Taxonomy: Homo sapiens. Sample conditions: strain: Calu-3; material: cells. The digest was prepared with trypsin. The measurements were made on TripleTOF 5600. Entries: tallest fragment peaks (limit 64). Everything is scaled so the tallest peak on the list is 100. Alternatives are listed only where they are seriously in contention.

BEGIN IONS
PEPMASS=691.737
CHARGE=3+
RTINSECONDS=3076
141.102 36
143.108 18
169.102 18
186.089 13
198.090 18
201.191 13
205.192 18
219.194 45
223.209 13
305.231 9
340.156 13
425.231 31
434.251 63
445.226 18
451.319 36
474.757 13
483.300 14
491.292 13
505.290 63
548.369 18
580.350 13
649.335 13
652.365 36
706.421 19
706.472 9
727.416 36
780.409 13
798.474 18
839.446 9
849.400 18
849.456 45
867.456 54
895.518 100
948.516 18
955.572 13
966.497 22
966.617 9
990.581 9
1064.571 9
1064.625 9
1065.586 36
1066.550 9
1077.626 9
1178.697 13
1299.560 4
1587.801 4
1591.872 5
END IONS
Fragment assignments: 434.251 = b1, 451.319 = y1, 505.290 = b2, 580.350 = y2, 652.365 = b3, 727.416 = y3, 780.409 = b4, 798.474 = y4, 849.456 = b5-H2O, 867.456 = b5, 895.518 = y5, 948.516 = b6-H2O, 990.581 = y6-H2O, 1065.586 = b7
Peptide: [iTRAQ8plex]-EAFQSVVLPAFEK[iTRAQ8plex]
Match probability: 90%
Modified residues: an iTRAQ 8-plex tag on the N-terminus and an iTRAQ 8-plex tag on K13; Theoretical neutral mass: 2072.1768 Da; Share of listed intensity explained: 52%; Bond coverage: 11 of 12; Protein: Enhancer of mRNA-decapping protein 4 (EDC4, Q6P2E9); Protein positions: 1116-1128; Residues whose order the peaks leave open: none